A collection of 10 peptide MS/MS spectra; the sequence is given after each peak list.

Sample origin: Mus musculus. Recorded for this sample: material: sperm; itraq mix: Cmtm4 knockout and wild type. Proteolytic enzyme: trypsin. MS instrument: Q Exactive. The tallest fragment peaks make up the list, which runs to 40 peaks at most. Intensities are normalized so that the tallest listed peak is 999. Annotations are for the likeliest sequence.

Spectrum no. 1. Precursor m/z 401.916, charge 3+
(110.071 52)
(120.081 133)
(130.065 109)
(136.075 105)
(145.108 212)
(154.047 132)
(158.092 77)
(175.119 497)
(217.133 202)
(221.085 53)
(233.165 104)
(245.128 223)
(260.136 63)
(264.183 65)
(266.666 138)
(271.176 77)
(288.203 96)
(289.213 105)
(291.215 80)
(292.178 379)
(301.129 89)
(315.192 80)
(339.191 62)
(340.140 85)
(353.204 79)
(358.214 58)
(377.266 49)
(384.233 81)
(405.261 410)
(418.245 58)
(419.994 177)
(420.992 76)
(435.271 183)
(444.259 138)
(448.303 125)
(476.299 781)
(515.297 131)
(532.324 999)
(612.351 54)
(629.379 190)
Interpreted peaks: y1 +R = 175.119; y2 +L = 288.203; y3 +F = 435.271; y4 +P = 532.324; y4++ = 266.666; y5 +P = 629.379; y5++ = 315.192; b1 +[iTRAQ4plex]-F = 292.178; b2 +L = 405.261; b3 +A = 476.299; y1-NH3 = 158.092; y2-NH3 = 271.176; y3-NH3 = 418.245; y4-NH3 = 515.297; y5-NH3 = 612.351; a1 = 264.183; a2 = 377.266; a3 = 448.303; int. PF-CO = 217.133; int. PF = 245.128; int. PFL = 358.214; imm(F) = 120.081; cleaved tag = 145.108
Possible identities:
1. [iTRAQ4plex]-FLAVPPFLR: confident, 99%
Formula: C58[13C]3H94N13[15N]O11
Monoisotopic mass: 1202.7297 Da
Cleavages seen: 8 of 8
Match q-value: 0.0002
Order not shown by the fragments: none

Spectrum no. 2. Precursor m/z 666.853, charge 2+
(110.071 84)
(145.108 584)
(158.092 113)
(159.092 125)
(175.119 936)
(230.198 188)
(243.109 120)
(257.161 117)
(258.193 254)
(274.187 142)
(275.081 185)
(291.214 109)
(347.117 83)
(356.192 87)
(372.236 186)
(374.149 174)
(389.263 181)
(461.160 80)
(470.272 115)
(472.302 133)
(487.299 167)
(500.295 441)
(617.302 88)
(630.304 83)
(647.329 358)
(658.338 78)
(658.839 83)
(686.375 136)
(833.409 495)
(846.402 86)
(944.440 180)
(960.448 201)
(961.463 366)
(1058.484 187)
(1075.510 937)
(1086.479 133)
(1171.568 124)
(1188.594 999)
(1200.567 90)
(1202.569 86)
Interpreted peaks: y1 +R = 175.119; y2 +V = 274.187; y4 +NV = 487.299; y5 +C[Carbamidomethyl] = 647.329; y6 +W = 833.409; y7 +Q = 961.463; y8 +N = 1075.510; b1 +[iTRAQ4plex]-L = 258.193; b2 +N = 372.236; b3 +Q = 500.295; b4 +W = 686.375; b5 +C[Carbamidomethyl] = 846.402; b6 +N = 960.448; y1-NH3 = 158.092; y2-NH3 = 257.161; y4-NH3 = 470.272; y5-NH3 = 630.304; y7-NH3 = 944.440; y8-NH3 = 1058.484; a1 = 230.198; a3 = 472.302; precursor-NH3++ = 658.338; int. NQ = 243.109; int. C[Carbamidomethyl]N = 275.081; int. WC[Carbamidomethyl] = 347.117; int. C[Carbamidomethyl]NV = 374.149; int. WC[Carbamidomethyl]N = 461.160; imm(W) = 159.092; cleaved tag = 145.108; precursor-NH3++ isotope = 658.839
Possible identities:
1. [iTRAQ4plex]-LNQWC[Carbamidomethyl]NVVR: confident, 99%
Formula: C55[13C]3H93N18[15N]O15S
Monoisotopic mass: 1331.6890 Da
Cleavages seen: 8 of 8
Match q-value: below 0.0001
Order not shown by the fragments: none

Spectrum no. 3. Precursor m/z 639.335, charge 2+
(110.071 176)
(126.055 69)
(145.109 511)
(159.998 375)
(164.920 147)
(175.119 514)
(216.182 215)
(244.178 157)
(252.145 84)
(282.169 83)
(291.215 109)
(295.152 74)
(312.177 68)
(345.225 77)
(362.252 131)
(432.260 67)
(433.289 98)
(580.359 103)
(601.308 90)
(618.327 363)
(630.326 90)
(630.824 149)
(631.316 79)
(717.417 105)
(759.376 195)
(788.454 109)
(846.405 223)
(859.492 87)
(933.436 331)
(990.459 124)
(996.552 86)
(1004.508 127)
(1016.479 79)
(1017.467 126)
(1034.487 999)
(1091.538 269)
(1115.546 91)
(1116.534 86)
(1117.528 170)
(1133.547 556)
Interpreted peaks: y1 +R = 175.119; y2 +H = 312.177; y5 +STT = 601.308; y7 +GT = 759.376; y8 +S = 846.405; y9 +S = 933.436; y10 +T = 1034.487; b1 +[iTRAQ4plex]-V = 244.178; b2 +T = 345.225; b3 +S = 432.260; y2-NH3 = 295.152; y10-H2O = 1016.479; y10-NH3 = 1017.467; a1 = 216.182; precursor-H2O++ = 630.326; precursor-NH3++ = 630.824; imm(H) = 110.071; cleaved tag = 145.109
Possible identities:
1. [iTRAQ4plex]-VTSSGTSTTHR: probable, 90%
Formula: C48[13C]3H88N17[15N]O20
Monoisotopic mass: 1276.6493 Da
Cleavages seen: 7 of 10
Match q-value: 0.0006
Order not shown by the fragments: G5-T6, S7-T9

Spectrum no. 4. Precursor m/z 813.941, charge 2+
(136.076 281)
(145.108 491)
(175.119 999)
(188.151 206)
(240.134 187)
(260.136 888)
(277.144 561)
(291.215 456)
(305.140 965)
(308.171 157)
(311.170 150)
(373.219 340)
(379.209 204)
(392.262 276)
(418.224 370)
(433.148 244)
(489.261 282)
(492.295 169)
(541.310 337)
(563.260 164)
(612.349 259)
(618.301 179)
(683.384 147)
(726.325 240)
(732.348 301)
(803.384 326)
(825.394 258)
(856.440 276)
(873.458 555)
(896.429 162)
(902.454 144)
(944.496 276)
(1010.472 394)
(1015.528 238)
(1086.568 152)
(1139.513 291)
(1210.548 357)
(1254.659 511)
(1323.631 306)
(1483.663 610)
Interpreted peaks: y1 +R = 175.119; y9 = 873.458; y10 +A = 944.496; y11 +A = 1015.528; y12 +A = 1086.568; y14 +PA = 1254.659; b1 +[iTRAQ4plex]-D = 260.136; b2 +L = 373.219; b4 +PA = 541.310; b5 +A = 612.349; b6 +A = 683.384; int. PAA = 240.134; int. PAAA = 311.170; cleaved tag = 145.108
Possible identities:
1. [iTRAQ4plex]-DLPAAAAPAGPASFAR: probable, 90%
Formula: C70[13C]3H115N20[15N]O21
Monoisotopic mass: 1625.8647 Da
Cleavages seen: 7 of 15
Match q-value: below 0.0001
Order not shown by the fragments: P3-A4, P8-A15

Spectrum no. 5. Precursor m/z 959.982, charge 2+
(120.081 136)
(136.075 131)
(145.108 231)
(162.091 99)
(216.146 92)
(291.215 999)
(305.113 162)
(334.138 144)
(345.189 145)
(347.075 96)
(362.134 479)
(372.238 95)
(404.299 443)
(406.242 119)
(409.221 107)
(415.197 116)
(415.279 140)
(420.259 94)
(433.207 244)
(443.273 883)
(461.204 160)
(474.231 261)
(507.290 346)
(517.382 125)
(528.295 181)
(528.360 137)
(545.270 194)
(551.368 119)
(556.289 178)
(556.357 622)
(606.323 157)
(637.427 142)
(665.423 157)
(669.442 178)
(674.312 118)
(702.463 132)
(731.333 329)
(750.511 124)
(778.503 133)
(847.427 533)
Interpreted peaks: y1 +K[iTRAQ4plex] = 291.215; y2 +E = 420.259; y3 +S = 507.290; y6 +PQD = 847.427; b1 +[iTRAQ4plex]-A = 216.146; b2 +E = 345.189; b3 +E = 474.231; b4 +A = 545.270; b5 +E = 674.312; b6 +G = 731.333; cleaved tag = 145.108
Possible identities:
1. [iTRAQ4plex]-AEEAEGILDPQDSEK[iTRAQ4plex]: confident, 99%
Formula: C75[13C]6H131N19[15N]2O32
Monoisotopic mass: 1917.9411 Da
Cleavages seen: 10 of 14
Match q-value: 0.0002
Order not shown by the fragments: I7-D9, P10-D12

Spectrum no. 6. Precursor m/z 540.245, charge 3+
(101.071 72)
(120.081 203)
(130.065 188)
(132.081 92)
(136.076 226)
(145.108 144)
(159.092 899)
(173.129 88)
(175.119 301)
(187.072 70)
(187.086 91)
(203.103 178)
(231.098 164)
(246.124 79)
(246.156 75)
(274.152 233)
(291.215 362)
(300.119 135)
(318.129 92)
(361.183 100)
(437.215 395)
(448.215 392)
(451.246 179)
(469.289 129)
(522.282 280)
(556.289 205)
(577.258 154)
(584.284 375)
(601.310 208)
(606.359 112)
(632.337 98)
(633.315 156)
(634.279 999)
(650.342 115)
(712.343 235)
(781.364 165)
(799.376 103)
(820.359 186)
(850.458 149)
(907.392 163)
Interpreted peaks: y1 +R = 175.119; y3 +GE = 361.183; y4 +S = 448.215; y5 +E = 577.258; y6 +G = 634.279; y7 +W = 820.359; y8 +S = 907.392; b1 +[iTRAQ4plex]-E = 274.152; b2 +Y = 437.215; b3 +F = 584.284; b4 +Q = 712.343; b5 +S = 799.376; b5-H2O = 781.364; a1 = 246.156; a3 = 556.289; int. GE = 187.072; imm(Q) = 101.071; imm(F) = 120.081; imm(Y) = 136.076; imm(W) = 159.092; cleaved tag = 145.108
Possible identities:
1. [iTRAQ4plex]-EYFQSWGESGER: confident, 99%
Formula: C69[13C]3H99N18[15N]O24
Monoisotopic mass: 1617.7181 Da
Cleavages seen: 10 of 11
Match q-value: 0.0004
Order not shown by the fragments: G10-E11

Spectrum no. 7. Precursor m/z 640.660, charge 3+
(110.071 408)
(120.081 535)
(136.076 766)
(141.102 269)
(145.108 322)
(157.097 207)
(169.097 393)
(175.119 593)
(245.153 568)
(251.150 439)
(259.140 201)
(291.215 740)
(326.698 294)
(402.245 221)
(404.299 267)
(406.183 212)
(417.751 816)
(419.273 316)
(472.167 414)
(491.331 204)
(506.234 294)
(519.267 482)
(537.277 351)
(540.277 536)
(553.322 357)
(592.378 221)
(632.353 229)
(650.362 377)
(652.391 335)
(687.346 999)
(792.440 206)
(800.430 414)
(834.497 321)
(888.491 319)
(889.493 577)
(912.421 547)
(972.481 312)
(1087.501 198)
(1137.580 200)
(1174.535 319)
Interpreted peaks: y1 +K[iTRAQ4plex] = 291.215; y2 +L = 404.299; y3 +S = 491.331; y4 +T = 592.378; b4 = 506.234; b8 = 912.421; imm(Y) = 136.076; cleaved tag = 145.108
Possible identities:
1. [Acetyl]-SYGRPPPDVEGMTSLK[iTRAQ4plex]: probable, 90%
Formula: C81[13C]3H134N21[15N]O27S
Monoisotopic mass: 1918.9580 Da
Cleavages seen: 6 of 15
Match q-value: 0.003
Order not shown by the fragments: S1-R4, P5-D8, V9-M12

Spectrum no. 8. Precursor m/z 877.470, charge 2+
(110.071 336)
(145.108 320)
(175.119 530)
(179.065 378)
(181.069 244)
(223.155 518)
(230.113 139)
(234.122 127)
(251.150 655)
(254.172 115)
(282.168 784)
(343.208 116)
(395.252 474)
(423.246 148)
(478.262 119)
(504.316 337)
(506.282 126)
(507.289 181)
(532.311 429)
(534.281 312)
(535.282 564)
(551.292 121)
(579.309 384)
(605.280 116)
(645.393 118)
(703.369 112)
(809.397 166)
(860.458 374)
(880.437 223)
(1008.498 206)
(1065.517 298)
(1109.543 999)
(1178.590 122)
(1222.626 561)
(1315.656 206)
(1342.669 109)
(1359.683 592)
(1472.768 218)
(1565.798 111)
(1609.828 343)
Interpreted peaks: y1 +R = 175.119; y4 +TTT = 478.262; y5 +T = 579.309; y7 +TE = 809.397; y8 +A = 880.437; y9 +Q = 1008.498; y10 +T = 1109.543; y11 +I = 1222.626; y12 +H = 1359.683; y13 +I = 1472.768; b1 +[iTRAQ4plex]-H = 282.168; b2 +I = 395.252; b3 +H = 532.311; b4 +I = 645.393; y12-NH3 = 1342.669; a1 = 254.172; a3 = 504.316; int. IH-CO = 223.155; int. TQ = 230.113; int. IH = 251.150; imm(H) = 110.071; cleaved tag = 145.108
Possible identities:
1. [iTRAQ4plex]-HIHITQATETTTTR: confident, 99%
Formula: C71[13C]3H124N23[15N]O25
Monoisotopic mass: 1752.9240 Da
Cleavages seen: 10 of 13
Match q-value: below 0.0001
Order not shown by the fragments: T8-E9

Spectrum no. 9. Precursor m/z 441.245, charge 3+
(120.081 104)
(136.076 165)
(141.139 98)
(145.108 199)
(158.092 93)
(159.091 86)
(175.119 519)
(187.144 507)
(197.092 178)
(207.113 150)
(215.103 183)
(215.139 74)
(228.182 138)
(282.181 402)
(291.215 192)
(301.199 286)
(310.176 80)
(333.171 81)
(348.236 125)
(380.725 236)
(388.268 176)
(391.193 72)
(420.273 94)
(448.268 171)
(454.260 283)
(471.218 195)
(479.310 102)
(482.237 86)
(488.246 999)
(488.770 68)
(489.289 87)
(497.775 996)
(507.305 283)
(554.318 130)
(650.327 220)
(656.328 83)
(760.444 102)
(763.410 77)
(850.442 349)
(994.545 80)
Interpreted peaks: y1 +R = 175.119; y3 +SE = 391.193; y4 +P = 488.246; y5 +K[iTRAQ4plex] = 760.444; y5++ = 380.725; y6++ +F = 454.260; y7 +S = 994.545; y7++ = 497.775; y8++ +L = 554.318; b2 +[Acetyl]-AT = 215.103; y1-NH3 = 158.092; y4-NH3 = 471.218; y7-H2O++ = 488.770; b2-H2O = 197.092; b3-H2O = 310.176; int. TL-CO = 187.144; int. TL = 215.139; int. FK[iTRAQ4plex] = 420.273; int. SFK[iTRAQ4plex] = 507.305; imm(F) = 120.081; cleaved tag = 145.108
Possible identities:
1. [Acetyl]-ATLSFK[iTRAQ4plex]PSER: confident, 99%
Formula: C56[13C]3H96N15[15N]O18
Monoisotopic mass: 1320.7160 Da
Cleavages seen: 7 of 9
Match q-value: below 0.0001
Order not shown by the fragments: A1-T2, S8-E9

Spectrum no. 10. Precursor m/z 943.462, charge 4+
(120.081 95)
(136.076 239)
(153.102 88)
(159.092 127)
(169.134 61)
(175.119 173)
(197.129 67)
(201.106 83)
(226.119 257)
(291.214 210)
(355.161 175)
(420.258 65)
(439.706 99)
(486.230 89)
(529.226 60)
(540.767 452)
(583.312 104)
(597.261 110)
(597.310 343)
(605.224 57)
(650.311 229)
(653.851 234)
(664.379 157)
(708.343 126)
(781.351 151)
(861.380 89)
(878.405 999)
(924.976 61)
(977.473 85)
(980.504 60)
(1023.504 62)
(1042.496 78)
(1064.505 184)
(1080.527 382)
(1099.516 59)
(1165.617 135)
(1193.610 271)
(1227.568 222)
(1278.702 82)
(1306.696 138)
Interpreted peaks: y1 +R = 175.119; y6 = 650.311; y7 +M = 781.351; y8 +P = 878.405; y8++ = 439.706; y9 +V = 977.473; y10 +S = 1064.505; y11 +Y = 1227.568; b4 = 708.343; b7 +LMA = 1023.504; b8 +G = 1080.527; b8++ = 540.767; b9 +I = 1193.610; b9++ = 597.310; b10 +I = 1306.696; b10++ = 653.851; b15++ = 924.976; y8-NH3 = 861.380; a9 = 1165.617; a10 = 1278.702; int. VP-CO = 169.134; int. VP = 197.129; int. PQ = 226.119; int. PQE = 355.161; int. PQEGGQ = 597.261; int. PMGGMM = 605.224; imm(Y) = 136.076; imm(W) = 159.092
Possible identities:
1. [iTRAQ4plex]-YREDLMAGIIIAGWDPQEGGQVYSVPMGGMMVR: probable, 90%
Formula: C163[13C]3H260N43[15N]O48S4
Monoisotopic mass: 3769.8211 Da
Cleavages seen: 13 of 32
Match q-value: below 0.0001
Order not shown by the fragments: Y1-D4, L5-A7, I11-D15, P16-V22, G28-V32